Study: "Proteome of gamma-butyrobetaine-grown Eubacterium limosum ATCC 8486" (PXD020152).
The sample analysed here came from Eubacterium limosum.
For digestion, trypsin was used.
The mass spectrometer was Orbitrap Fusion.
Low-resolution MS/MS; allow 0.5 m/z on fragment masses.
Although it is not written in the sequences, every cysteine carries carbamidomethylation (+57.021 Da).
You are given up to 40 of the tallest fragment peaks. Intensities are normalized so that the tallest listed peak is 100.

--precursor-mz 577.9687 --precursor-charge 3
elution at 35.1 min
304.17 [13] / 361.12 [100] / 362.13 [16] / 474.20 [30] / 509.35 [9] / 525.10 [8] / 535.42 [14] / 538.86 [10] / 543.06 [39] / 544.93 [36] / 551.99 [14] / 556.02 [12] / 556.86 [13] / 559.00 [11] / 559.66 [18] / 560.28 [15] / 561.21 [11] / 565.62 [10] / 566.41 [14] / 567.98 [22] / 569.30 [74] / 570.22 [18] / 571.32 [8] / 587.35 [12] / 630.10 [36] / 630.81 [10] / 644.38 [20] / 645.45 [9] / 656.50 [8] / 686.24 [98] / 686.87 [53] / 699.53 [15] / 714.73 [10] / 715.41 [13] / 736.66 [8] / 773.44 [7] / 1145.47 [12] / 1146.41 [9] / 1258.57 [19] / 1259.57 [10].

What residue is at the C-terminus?
Residue: arginine (R).

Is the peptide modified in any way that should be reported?
None to report.

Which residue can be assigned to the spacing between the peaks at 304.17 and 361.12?
The residue matching the gap of 56.95 is glycine (G), residue mass 57.02.

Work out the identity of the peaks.
304.17 y2+
361.12 y3+
474.20 y4+
587.35 y5+
773.44 y7+
509.35 y9++
544.93 y10++
736.66 y14++
644.38 b6+
715.41 b7+
1145.47 b11+
1258.57 b12+
630.10 b12++
686.24 b13++
714.73 b14++
569.30 y5-H2O+
362.13 y3+ M+1
570.22 y5-H2O+ M+1
645.45 b6+ M+1
1146.41 b11+ M+1
1259.57 b12+ M+1

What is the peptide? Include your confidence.
#1 LFAQALAEDGELLGER [0.99]

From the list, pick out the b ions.
b6, b7, b11, b12, b13 and b14.